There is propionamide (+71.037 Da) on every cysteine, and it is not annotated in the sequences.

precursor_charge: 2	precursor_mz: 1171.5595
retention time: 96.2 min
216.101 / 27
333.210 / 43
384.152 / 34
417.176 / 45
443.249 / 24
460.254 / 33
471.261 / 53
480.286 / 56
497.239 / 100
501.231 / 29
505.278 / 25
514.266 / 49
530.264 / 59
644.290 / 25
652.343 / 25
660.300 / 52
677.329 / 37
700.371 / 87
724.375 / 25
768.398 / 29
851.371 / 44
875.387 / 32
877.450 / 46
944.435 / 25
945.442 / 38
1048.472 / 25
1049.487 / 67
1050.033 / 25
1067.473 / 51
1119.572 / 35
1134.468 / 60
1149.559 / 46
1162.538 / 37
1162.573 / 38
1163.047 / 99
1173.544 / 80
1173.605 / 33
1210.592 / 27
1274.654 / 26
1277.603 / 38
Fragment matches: 333.210 = y3 +VSK, 480.286 = y4 +F, 700.371 = y6 +GY, 1049.487 = y9 +DSF, 1277.603 = y11 +EV, 216.101 = b2 +QS, 514.266 = b5 +ANL, 677.329 = b6 +Y, 851.371 = b7 +C, 384.152 = b4-NH3, 497.239 = b5-NH3, 660.300 = b6-NH3, 1048.472 = b9-NH3, 1162.538 = precursor-H2O(2+), 1163.047 = precursor-NH3(2+), 443.249 = TLEV internal
Proposed peptide: QSANLYCTLEVDSFGYFVSK (prob. 90%)
Mods: only the fixed ones; Formula: C106H156N24O34S; Theoretical neutral mass: 2341.0936 Da; Mass error: +4.6 ppm; Intensity explained: 47%; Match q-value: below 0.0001

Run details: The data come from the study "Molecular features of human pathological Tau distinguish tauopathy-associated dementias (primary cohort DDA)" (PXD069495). This sample is of Homo sapiens origin. The sample: material: cerebral cortex; clinical group: Alzheimer disease; extract: sarkosyl-insoluble fraction. The proteins underwent trypsin digestion. Instrument: timsTOF Pro.